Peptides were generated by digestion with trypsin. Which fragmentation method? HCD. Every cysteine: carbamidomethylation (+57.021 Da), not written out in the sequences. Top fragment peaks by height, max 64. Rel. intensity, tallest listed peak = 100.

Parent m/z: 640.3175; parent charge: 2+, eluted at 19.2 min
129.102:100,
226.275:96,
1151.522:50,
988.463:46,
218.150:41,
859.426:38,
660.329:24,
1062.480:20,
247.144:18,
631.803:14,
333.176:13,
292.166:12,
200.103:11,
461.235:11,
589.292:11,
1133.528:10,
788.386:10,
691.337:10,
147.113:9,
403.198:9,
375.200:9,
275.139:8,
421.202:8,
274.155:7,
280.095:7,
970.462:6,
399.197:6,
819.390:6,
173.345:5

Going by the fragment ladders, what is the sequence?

The precursor ion at m/z 640.3175 carries charge 2+, so its neutral mass is 1278.620 Da.

y fragments, read from the C-terminus, starting with one water and one proton (19.018):
y1 147.113: +128.095 = K
y2 218.150: +71.037 = A
y3 333.176: +115.026 = D
y4 461.235: +128.059 = Q
y5 589.292: +128.057 = Q
y6 660.329: +71.037 = A
y7 788.386: +128.057 = Q
y8 859.426: +71.040 = A
y9 988.463: +129.037 = E
y10 1151.522: +163.059 = Y
The gap from the last y ion to the whole peptide (MH+) is 128.11, which corresponds to K

b ladder (N-terminus first), start = proton (1.007):
b2 292.166: +291.159 = perhaps K + Y (order unknown)
b3 421.202: +129.036 = E
b 691.337: +270.135 = perhaps N + R (order unknown)
b 819.390: +128.053 = Q
b 1062.480: +243.090 = perhaps D + Q, or E + N, or G + W (order unknown)
b 1133.528: +71.048 = A
Delta mass, final b ion to full peptide (MH+ minus water): 128.09 = K

The peptide comes out as KYEAQAQQDAK, calculated mass 1278.620 Da.

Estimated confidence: high
Annotation: 147.113 is y1; 218.150 is y2; 333.176 is y3; 461.235 is y4; 589.292 is y5; 660.329 is y6; 788.386 is y7; 859.426 is y8; 988.463 is y9; 1151.522 is y10; 292.166 is b2; 421.202 is b3; 691.337 is b6; 819.390 is b7; 1062.480 is b9; 1133.528 is b10; 129.102 is y1-18; 970.462 is y9-18; 274.155 is b2-18; 275.139 is b2-17; 403.198 is b3-18; 631.803 is precursor-17^2; 200.103 is internal-AQ; 399.197 is internal-AQAQ